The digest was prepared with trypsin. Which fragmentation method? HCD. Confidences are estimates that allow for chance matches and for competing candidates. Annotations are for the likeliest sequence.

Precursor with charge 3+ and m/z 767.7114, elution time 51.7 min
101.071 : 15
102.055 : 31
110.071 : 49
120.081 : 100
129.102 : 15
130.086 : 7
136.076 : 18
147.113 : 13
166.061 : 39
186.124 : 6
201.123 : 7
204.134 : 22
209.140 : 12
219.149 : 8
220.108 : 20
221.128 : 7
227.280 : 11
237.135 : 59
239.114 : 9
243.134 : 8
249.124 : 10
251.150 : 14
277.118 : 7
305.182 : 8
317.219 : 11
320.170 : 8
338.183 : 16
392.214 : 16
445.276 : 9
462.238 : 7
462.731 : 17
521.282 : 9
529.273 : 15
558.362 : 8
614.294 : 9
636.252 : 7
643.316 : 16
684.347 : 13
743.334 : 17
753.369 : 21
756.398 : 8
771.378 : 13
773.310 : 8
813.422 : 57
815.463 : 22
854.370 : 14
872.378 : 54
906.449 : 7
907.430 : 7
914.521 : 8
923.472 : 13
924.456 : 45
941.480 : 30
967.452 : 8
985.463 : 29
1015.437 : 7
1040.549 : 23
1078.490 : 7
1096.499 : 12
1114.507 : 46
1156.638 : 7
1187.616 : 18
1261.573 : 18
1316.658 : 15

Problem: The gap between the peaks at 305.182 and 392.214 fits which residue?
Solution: Taking the difference yields 87.032, in agreement with serine (S), residue mass 87.032.

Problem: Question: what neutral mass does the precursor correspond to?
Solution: 2300.112 Da; that is (m/z − 1.00728) times 3.

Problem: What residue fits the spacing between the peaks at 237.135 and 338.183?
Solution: The gap amounts to 101.048; the matching residue is threonine (T) at residue mass 101.048.

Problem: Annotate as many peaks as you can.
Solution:
y1 +K 147.113
y2 +G 204.134
y3 +T 305.182
y4 +S 392.214
y5 +H 529.273
y6 +N 643.316
y7 +L 756.398
y8 +G 813.422
y9 +Q 941.480
y10 +V 1040.549
y11 +F 1187.616
y12 +E 1316.658
b2 +VH 237.135
b3 +T 338.183
b5 +FE 614.294
b6 +E 743.334
b7 +E 872.378
b8 +I 985.463
b9 +E 1114.507
b10 +F 1261.573
y1-H2O 129.102
y1-NH3 130.086
y2-H2O 186.124
y9-H2O 923.472
y9-NH3 924.456
y9-H2O 2+ 462.238
y9-NH3 2+ 462.731
y14-NH3 2+ 771.378
b3-H2O 320.170
b7-H2O 854.370
b8-H2O 967.452
b9-H2O 1096.499
a2 209.140
internal-TF-CO 221.128
internal-HT 239.114
internal-EI 243.134
internal-TF 249.124
internal-FE 277.118
imm. Q 101.071
imm. E 102.055
imm. H 110.071
imm. F 120.081

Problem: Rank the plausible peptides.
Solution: VHTFEEEIEFVQGLNHSTGK [secure, 99%]